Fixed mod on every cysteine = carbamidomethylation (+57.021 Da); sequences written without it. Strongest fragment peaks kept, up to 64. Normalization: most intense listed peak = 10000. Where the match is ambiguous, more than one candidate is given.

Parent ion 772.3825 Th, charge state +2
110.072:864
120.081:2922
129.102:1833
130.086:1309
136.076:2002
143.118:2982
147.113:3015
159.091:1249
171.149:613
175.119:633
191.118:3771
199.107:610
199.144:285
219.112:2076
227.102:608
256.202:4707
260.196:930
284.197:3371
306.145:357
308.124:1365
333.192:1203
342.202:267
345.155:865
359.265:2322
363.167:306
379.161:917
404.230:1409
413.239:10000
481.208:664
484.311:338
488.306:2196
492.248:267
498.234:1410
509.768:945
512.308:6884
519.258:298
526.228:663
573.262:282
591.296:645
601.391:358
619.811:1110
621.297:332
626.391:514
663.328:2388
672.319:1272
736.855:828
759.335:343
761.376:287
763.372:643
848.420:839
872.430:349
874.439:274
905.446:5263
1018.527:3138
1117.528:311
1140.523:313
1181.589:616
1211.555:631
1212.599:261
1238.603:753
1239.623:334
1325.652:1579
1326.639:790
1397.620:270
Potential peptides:
1. AFSGYLGSNKDAWK [0.99]
PTMs: none
Molecular formula: C71H102N18O21
Theoretical neutral mass: 1542.7467 Da
Bonds covered: 11 of 13
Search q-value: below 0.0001
Species: Nematostella vectensis
Precursor neutral mass: 1542.750 Da
Order not fixed by the main ion series: S8-K10
What each peak is:
110.072:864 <unassigned>
120.081:2922 <immonium F>
129.102:1833 <y1-H2O>
130.086:1309 <y1-NH3>
136.076:2002 <immonium Y>
143.118:2982 <unassigned>
147.113:3015 <y1>
159.091:1249 <immonium W>
171.149:613 <unassigned>
175.119:633 <unassigned>
191.118:3771 <a2>
199.107:610 <unassigned>
199.144:285 <unassigned>
219.112:2076 <b2>
227.102:608 <unassigned>
256.202:4707 <unassigned>
260.196:930 <unassigned>
284.197:3371 <unassigned>
306.145:357 <b3>
308.124:1365 <int. SGY>
333.192:1203 <y2>
342.202:267 <unassigned>
345.155:865 <b4-H2O>
359.265:2322 <unassigned>
363.167:306 <b4>
379.161:917 <unassigned>
404.230:1409 <y3>
413.239:10000 <unassigned>
481.208:664 <unassigned>
484.311:338 <unassigned>
488.306:2196 <unassigned>
492.248:267 <unassigned>
498.234:1410 <a5>
509.768:945 <y9(2+)>
512.308:6884 <unassigned>
519.258:298 <y4>
526.228:663 <b5>
573.262:282 <unassigned>
591.296:645 <y10(2+)>
601.391:358 <unassigned>
619.811:1110 <y11(2+)>
621.297:332 <b6-H2O>
626.391:514 <unassigned>
663.328:2388 <y12(2+)>
672.319:1272 <unassigned>
736.855:828 <y13(2+)>
759.335:343 <unassigned>
761.376:287 <unassigned>
763.372:643 <p-H2O(2+)>
848.420:839 <y7>
872.430:349 <unassigned>
874.439:274 <unassigned>
905.446:5263 <y8>
1018.527:3138 <y9>
1117.528:311 <unassigned>
1140.523:313 <b11>
1181.589:616 <y10>
1211.555:631 <b12>
1212.599:261 <unassigned>
1238.603:753 <y11>
1239.623:334 <unassigned>
1325.652:1579 <y12>
1326.639:790 <unassigned>
1397.620:270 <unassigned>

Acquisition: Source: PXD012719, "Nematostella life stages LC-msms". organism=Nematostella vectensis. Peptides were generated by digestion with trypsin. Instrument: Q Exactive, HCD.